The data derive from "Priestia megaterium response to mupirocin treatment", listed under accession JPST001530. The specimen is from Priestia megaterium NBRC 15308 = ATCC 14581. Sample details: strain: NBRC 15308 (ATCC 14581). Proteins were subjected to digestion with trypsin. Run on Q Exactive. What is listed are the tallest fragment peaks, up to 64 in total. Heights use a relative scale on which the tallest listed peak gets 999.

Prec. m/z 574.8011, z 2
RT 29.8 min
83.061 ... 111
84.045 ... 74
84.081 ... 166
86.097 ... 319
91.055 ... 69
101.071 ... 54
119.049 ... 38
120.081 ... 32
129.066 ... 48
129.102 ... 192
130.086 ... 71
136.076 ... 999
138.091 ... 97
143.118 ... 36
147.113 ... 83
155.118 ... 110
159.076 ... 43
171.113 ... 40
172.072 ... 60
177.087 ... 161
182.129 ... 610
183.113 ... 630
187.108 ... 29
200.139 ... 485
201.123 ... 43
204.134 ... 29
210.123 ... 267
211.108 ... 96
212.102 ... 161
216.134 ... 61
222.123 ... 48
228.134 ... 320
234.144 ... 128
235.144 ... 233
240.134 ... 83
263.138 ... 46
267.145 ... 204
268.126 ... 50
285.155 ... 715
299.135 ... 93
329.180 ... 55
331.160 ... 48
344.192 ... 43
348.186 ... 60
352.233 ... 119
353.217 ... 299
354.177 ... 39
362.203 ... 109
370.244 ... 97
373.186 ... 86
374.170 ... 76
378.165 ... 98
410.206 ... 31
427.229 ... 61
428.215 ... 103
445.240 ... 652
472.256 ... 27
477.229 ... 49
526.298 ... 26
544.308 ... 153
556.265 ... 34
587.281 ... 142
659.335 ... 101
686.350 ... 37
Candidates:
1. QVYVDVPNSK | 0.99
Mods: none
Calculated monoisotopic mass: 1147.5873 Da
Precursor mass error: +0.3 ppm
Backbone bonds with an ion: 7 of 9
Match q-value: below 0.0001
Species: Priestia megaterium
Measured neutral mass: 1147.588 Da
Fragment assignments:
* 84.05 = immonium Q-NH3
* 84.08 = immonium K-NH3
* 101.07 = a_1
* 129.10 = y_1-H2O
* 130.09 = y_1-NH3
* 136.08 = immonium Y
* 147.11 = y_1
* 200.14 = a_2
* 210.12 = b_2-H2O
* 211.11 = b_2-NH3
* 212.10 = internal PN
* 216.13 = y_2-H2O
* 228.13 = b_2
* 234.14 = y_2
* 235.14 = internal VY-CO
* 263.14 = internal VY
* 299.14 = internal PNS
* 331.16 = y_3-NH3
* 348.19 = y_3
* 373.19 = b_3-H2O
* 374.17 = b_3-NH3
* 378.17 = internal YVD
* 427.23 = y_4-H2O
* 428.22 = y_4-NH3
* 445.24 = y_4
* 472.26 = b_4-H2O
* 526.30 = y_5-H2O
* 544.31 = y_5
* 587.28 = b_5-H2O
* 659.34 = y_6
* 686.35 = b_6-H2O